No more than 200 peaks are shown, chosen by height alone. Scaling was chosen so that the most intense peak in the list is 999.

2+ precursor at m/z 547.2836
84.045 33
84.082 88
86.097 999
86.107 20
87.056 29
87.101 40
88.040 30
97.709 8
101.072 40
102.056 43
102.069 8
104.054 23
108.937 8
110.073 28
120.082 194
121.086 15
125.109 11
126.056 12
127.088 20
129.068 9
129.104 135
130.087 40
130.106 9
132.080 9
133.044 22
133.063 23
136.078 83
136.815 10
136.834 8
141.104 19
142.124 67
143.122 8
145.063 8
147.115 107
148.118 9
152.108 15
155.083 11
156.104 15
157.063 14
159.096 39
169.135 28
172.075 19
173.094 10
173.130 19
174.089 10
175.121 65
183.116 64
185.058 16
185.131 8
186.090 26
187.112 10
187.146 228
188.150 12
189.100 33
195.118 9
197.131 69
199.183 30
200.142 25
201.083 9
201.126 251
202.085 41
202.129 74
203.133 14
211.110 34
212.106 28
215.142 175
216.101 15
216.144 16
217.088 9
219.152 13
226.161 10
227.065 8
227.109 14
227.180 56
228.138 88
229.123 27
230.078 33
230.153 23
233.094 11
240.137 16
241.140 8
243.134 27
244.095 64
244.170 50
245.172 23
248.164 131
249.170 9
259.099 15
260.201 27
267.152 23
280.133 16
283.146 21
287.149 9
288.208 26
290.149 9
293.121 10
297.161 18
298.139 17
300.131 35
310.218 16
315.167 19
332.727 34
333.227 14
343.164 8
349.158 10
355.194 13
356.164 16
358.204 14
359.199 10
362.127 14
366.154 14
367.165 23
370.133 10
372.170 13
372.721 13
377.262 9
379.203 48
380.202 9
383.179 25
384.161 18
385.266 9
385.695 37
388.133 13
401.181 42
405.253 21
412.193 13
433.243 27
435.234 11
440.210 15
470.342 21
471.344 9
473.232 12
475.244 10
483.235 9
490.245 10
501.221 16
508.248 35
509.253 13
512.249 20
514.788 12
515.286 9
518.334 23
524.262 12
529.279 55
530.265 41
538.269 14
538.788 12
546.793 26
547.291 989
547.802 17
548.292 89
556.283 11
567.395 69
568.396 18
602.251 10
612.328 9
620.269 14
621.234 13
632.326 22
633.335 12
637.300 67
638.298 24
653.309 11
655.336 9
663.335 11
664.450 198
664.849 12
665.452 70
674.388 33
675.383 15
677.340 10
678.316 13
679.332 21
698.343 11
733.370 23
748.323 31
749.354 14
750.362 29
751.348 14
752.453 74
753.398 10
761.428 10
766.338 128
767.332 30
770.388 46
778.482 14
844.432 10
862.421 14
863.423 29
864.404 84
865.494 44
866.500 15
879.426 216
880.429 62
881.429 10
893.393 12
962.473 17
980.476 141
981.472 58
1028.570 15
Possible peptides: {"ITLEEEMTK": "99%"}
Modifications: none; Chemical formula: C46H80N10O18S; Calculated mass: 1092.5373 Da; Precursor error: +14.0 ppm; Protein match: Protein disulfide-isomerase (P4HB, P07237); Residues: 318-326; Measured neutral mass: 1092.553 Da
Fragment matches:
- 84.045: Imm-E-H2O
- 84.082: Imm-K-NH3
- 86.097: Imm-L/I
- 87.101: Imm-L/I iso1
- 102.056: Imm-E
- 104.054: Imm-M
- 129.104: y1-H2O
- 130.087: y1-NH3
- 130.106: y1-H2O iso1
- 147.115: y1
- 148.118: y1 iso1
- 187.146: a2
- 188.150: a2 iso1
- 197.131: b2-H2O
- 215.142: b2
- 216.144: b2 iso1
- 230.153: y2-H2O
- 248.164: y2
- 310.218: b3-H2O
- 379.203: y3
- 440.210: y7++
- 473.232: TLEE internal
- 490.245: y4-H2O
- 501.221: LEEE internal
- 508.248: y4
- 509.253: y4 iso1
- 620.269: y5-NH3
- 637.300: y5
- 638.298: y5 iso1
- 748.323: y6-H2O
- 766.338: y6
- 879.426: y7
- 880.429: y7 iso1
- 881.429: y7 iso2
- 962.473: y8-H2O
- 980.476: y8
- 981.472: y8 iso1

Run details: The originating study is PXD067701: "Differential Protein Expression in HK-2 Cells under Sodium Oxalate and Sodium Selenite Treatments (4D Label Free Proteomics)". Source species: Homo sapiens. Human proximal tubular HK-2 cells were exposed to sodium oxalate (with sodium selenite also studied) to investigate oxalate-induced injury and ferroptosis by label-free proteomics. These runs hold untreated HK-2 cells and sodium oxalate-treated cells, three replicates each. Recorded for this sample: strain: HK-2; material: cells. Digestion: trypsin. The peptide ions were fragmented by HCD; the mass spectrometer was Q Exactive.